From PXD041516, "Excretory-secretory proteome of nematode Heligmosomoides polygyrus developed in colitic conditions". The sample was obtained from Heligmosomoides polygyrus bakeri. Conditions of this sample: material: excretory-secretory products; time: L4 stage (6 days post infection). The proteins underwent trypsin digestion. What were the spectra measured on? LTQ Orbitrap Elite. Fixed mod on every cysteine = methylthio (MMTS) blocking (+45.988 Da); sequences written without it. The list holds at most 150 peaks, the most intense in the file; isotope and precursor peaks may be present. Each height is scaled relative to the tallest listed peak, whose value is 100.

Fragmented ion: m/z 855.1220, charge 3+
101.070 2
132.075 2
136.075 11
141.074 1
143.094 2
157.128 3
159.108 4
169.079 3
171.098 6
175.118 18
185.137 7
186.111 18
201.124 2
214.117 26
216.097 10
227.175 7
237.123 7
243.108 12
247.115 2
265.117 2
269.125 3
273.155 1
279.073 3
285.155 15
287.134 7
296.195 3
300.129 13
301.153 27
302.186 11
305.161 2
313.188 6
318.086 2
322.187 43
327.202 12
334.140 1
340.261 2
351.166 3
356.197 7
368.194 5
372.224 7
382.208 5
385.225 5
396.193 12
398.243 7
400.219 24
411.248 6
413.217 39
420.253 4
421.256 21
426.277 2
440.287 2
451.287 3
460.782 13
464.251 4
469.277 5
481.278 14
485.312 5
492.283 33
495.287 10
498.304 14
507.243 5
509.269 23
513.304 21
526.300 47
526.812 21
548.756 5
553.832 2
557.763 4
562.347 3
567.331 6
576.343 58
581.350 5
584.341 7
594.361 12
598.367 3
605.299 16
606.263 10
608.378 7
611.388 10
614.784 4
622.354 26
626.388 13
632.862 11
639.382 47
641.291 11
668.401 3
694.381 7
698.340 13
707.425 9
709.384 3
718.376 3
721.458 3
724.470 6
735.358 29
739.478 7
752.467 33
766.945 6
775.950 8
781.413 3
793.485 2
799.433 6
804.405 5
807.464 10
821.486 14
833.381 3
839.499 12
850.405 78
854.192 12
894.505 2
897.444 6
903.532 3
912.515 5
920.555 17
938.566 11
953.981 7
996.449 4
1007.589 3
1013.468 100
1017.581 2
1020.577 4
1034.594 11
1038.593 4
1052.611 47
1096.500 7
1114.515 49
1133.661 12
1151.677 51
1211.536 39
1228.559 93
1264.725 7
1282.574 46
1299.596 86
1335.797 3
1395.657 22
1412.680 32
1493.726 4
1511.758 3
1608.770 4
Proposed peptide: LGNQLLLSVNVLANTYDNEAVFR, probability 99%
Molecular formula: C114H183N31O36
Calculated monoisotopic mass: 2562.3442 Da
Bonds covered: 18 of 22
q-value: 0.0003
Protein: GLOBIN domain-containing protein (HPBE_LOCUS8958, A0A183FNA3)
Position in protein: 85-107
Observed mass: 2562.344 Da
Fragment annotation: 175.118 y1, 322.187 y2, 421.256 y3, 368.194 y6(2+), 850.405 y7, 1013.468 y8, 507.243 y8(2+), 1114.515 y9, 557.763 y9(2+), 1228.559 y10, 614.784 y10(2+), 1299.596 y11, 1412.680 y12, 1511.758 y13, 285.155 b3, 413.217 b4, 526.300 b5, 639.382 b6, 752.467 b7, 839.499 b8, 938.566 b9, 1052.611 b10, 1151.677 b11, 1335.797 b13, 305.161 y2-NH3, 833.381 y7-NH3, 996.449 y8-NH3, 1096.500 y9-H2O, 548.756 y9-H2O(2+), 1211.536 y10-NH3, 1282.574 y11-NH3, 641.291 y11-H2O(2+), 1395.657 y12-NH3, 1493.726 y13-H2O, 1608.770 y14-NH3, 897.444 y16-H2O(2+), 953.981 y17-H2O(2+), 509.269 b5-NH3, 622.354 b6-NH3, 821.486 b8-H2O, 920.555 b9-H2O, 1034.594 b10-H2O, 1133.661 b11-H2O, 498.304 a5, 611.388 a6, 724.470 a7, 201.124 internal-LS, 214.117 internal-VN, 216.097 internal-NT, 227.175 internal-LL, 237.123 internal-TY-CO, 243.108 internal-NQ, 265.117 internal-TY, 269.125 internal-ANT-H2O, 287.134 internal-ANT, 300.129 internal-GNQ, 313.188 internal-VNV, 327.202 internal-NVL, 340.261 internal-LLL, 398.243 internal-NVLA, 400.219 internal-SVNV, 469.277 internal-NQLL, 101.070 immonium Q, 136.075 immonium Y